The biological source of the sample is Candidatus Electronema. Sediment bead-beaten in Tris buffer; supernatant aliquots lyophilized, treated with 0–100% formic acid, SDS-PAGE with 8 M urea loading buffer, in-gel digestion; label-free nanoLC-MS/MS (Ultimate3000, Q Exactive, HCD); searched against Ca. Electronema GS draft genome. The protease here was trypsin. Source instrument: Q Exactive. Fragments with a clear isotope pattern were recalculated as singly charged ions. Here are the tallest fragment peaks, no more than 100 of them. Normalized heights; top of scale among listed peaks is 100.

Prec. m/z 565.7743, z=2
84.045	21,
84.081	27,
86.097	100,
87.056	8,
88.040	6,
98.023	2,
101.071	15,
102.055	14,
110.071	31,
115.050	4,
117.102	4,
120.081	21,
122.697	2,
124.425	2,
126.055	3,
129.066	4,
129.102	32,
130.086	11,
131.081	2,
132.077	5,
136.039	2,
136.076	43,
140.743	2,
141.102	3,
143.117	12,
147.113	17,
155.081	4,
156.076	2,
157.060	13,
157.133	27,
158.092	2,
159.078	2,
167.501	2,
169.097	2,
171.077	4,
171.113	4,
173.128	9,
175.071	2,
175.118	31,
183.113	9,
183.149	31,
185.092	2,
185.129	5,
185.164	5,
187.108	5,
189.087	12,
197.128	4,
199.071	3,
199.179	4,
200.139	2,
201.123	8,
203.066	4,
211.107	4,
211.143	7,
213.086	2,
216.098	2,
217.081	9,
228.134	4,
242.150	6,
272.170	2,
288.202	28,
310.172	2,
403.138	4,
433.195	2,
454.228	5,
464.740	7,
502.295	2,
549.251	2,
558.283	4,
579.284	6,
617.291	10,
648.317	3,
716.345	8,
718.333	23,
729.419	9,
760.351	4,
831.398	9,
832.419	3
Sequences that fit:
1. SDPLTYGSYK (prob. 0.99)
Modifications: none
Chemical formula: C51H75N11O18
Calculated monoisotopic mass: 1129.5292 Da
Share of listed intensity explained: 38%
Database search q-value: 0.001
Protein: Uncharacterized protein (CDV28_11224, A0A521G204)
Residues: 29-38
Observed mass: 1129.534 Da
Assignments:
ion	m/z
imm(K-NH3)	84.081
imm(L/I)	86.097
imm(D)	88.040
y1-H2O	129.102
y1-NH3	130.086
imm(Y)	136.076
y1	147.113
a2	175.071
b2	203.066
y2	310.172
y4	454.228
y8(2+)	464.740
y5	617.291
y6	718.333